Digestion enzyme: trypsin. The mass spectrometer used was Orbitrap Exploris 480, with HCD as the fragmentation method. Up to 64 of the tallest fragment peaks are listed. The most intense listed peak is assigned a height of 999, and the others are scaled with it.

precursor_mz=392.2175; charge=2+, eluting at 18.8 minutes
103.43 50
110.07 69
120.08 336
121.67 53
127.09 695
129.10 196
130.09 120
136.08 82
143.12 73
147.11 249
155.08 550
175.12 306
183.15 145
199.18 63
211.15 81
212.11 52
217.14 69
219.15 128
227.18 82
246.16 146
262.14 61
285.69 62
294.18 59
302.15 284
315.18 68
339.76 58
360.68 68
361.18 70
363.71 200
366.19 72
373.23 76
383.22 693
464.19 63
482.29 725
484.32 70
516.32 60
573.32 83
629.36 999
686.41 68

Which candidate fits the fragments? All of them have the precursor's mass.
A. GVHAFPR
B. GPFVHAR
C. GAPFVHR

Option B: GPFVHAR. Counting the matched b and y ions gives 2 for A, 9 for B and 2 for C.

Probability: 0.99
Interpreted peaks: 110.07: H immonium, 120.08: F immonium, 127.09: a2, 155.08: b2, 175.12: y1, 246.16: y2, 302.15: b3, 315.18: y5^2, 363.71: y6^2, 366.19: y3-17, 383.22: y3, 482.29: y4, 629.36: y5